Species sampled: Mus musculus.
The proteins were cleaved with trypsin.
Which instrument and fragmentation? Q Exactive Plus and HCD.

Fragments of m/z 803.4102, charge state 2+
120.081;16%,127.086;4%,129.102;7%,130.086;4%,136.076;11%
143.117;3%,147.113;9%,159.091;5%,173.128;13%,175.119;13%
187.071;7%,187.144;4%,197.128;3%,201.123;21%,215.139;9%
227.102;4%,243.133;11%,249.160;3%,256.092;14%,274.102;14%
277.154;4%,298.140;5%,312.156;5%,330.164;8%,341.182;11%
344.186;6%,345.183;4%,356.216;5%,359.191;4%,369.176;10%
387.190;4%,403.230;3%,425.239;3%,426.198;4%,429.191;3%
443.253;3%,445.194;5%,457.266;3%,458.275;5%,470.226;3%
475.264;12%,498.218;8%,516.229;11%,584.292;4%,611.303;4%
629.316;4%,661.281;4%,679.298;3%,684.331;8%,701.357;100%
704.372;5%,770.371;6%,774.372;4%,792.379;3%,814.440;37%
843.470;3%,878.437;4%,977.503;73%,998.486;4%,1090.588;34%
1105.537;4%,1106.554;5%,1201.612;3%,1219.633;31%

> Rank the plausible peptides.
ADSIEIYIPEAQTR (very strong, 99%)

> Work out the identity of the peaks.
175.119	y1
475.264	y4
701.357	y6
814.440	y7
977.503	y8
1090.588	y9
1219.633	y10
187.071	b2
274.102	b3
387.190	b4
516.229	b5
629.316	b6
792.379	b7
684.331	y6-NH3
1201.612	y10-H2O
256.092	b3-H2O
369.176	b4-H2O
498.218	b5-H2O
611.303	b6-H2O
774.372	b7-H2O
359.191	a4
173.128	internal-SI-CO
201.123	internal-SI
215.139	internal-IE-CO
227.102	internal-PE
243.133	internal-IE
249.160	internal-IY-CO
277.154	internal-IY
298.140	internal-PEA
312.156	internal-SIE-H2O
330.164	internal-SIE
356.216	internal-IEI
426.198	internal-PEAQ
443.253	internal-SIEI
445.194	internal-DSIE
136.076	immonium Y

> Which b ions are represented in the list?
b2, b3, b4, b5, b6 and b7.

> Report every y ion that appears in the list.
y1, y4, y6, y7, y8, y9 and y10.

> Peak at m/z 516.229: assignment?
m/z 516.229 is identified as b5, representing the first 5 residues (ADSIE), charge 1+.

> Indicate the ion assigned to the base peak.
m/z 701.357 is y6: the last 6 residues (PEAQTR), charge 1+.